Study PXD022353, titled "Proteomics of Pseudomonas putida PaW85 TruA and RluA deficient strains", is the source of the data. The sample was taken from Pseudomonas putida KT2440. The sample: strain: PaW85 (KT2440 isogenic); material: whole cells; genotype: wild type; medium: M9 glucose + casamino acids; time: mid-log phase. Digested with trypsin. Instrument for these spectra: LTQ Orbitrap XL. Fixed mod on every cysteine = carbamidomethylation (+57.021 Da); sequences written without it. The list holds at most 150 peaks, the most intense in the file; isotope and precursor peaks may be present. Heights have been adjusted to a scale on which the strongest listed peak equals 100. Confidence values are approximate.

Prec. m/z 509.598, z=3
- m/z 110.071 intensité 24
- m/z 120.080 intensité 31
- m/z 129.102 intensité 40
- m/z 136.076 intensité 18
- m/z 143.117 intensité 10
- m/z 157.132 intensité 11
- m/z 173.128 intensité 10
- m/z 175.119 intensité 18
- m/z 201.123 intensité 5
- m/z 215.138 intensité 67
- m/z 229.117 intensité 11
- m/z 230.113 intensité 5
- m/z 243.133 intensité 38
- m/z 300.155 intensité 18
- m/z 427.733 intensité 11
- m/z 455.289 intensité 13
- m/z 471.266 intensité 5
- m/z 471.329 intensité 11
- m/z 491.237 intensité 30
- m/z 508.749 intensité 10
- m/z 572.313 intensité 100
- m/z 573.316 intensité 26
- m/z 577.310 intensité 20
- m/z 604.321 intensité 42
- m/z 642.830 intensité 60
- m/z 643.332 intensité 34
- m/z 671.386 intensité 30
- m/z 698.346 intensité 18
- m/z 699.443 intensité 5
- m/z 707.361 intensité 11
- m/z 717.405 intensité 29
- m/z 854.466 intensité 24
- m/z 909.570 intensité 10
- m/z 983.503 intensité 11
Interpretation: IEMGIEHLLGMQR (almost certain)
Modifications: none
Molecular formula: C65H111N19O19S2
Calculated monoisotopic mass: 1525.7745 Da
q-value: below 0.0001
Species: Pseudomonas putida
Neutral mass: 1525.772 Da
Stretches of unproven order: G4-I5, G10-Q12
Explained peaks:
mz,ion
175.119,y1
491.237,y4
604.321,y5
717.405,y6
854.466,y7
427.733,y7^2+
983.503,y8
577.310,y10^2+
642.830,y11^2+
707.361,y12^2+
243.133,b2
698.346,y12-H2O^2+
215.138,a2
300.155,internal-GIE
110.071,immonium H
643.332,y11^2+ 13C